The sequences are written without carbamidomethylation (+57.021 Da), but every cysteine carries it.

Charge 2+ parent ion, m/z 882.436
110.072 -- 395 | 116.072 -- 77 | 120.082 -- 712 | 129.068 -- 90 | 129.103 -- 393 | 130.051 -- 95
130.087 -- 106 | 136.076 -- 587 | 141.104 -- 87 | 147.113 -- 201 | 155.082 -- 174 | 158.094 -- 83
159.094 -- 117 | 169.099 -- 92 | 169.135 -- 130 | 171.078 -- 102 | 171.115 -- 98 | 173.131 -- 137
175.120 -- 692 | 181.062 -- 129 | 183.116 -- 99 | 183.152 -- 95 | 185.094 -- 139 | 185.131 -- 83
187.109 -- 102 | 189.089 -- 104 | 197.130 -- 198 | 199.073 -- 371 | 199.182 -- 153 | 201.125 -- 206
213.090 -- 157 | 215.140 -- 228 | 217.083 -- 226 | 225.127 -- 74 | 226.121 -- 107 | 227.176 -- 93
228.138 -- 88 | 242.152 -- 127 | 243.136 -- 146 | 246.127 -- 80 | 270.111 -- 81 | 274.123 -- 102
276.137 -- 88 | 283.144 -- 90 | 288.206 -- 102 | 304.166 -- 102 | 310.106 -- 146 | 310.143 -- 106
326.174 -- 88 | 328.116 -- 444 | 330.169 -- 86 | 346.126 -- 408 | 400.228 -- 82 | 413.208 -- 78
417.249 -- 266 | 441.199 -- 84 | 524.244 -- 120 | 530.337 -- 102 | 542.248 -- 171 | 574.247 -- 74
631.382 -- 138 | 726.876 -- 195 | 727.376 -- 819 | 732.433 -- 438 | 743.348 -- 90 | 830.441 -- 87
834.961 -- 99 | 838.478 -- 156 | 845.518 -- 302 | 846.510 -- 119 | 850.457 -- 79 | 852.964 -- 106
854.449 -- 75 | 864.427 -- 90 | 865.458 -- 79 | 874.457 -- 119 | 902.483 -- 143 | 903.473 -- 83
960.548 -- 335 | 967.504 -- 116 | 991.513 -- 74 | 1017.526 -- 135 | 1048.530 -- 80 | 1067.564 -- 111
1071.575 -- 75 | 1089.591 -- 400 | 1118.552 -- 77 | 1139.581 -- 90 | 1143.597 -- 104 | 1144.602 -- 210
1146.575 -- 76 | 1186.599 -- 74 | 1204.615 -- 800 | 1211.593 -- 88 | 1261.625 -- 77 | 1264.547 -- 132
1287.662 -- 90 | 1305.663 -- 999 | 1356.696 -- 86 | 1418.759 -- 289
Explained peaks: y1 +R = 175.120, y2 +E = 304.166, y3 +L = 417.249, y4 +I = 530.337, y5 +T = 631.382, y6 +T = 732.433, y7 +I = 845.518, y8 +D = 960.548, y9 +E = 1089.591, y10 +D = 1204.615, y11 +T = 1305.663, y12 +L = 1418.759, b2 +ES = 217.083, b3 +E = 346.126, y1-NH3 = 158.094, y3-NH3 = 400.228, y9-H2O = 1071.575, y10-H2O = 1186.599, y11-H2O = 1287.662, b2-H2O = 199.073, b3-H2O = 328.116, b4-H2O = 441.199, b5-H2O = 542.248, a2 = 189.089, internal-SEL = 330.169
Best candidate: ESELTDEDITTILER
How sure: near certain
Lower-ranked matches: none close
Modifications: none | Molecular formula: C73H122N18O32 | Bonds covered: 13 of 14 | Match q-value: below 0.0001 | Taxon: Homo sapiens | Neutral mass: 1762.857 Da | Residues the ladder does not order: E1-S2

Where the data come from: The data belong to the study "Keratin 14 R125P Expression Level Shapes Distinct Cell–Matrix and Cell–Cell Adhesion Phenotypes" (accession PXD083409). Sample origin: Homo sapiens. Conditions of this sample: material: integrin adhesion complexes from keratinocytes; time: 72 h culture; extract: DTBP-crosslinked integrin adhesion complex isolation, in-gel trypsin digestion. Proteins were proteolysed with trypsin. Instrument of acquisition: Q Exactive HF.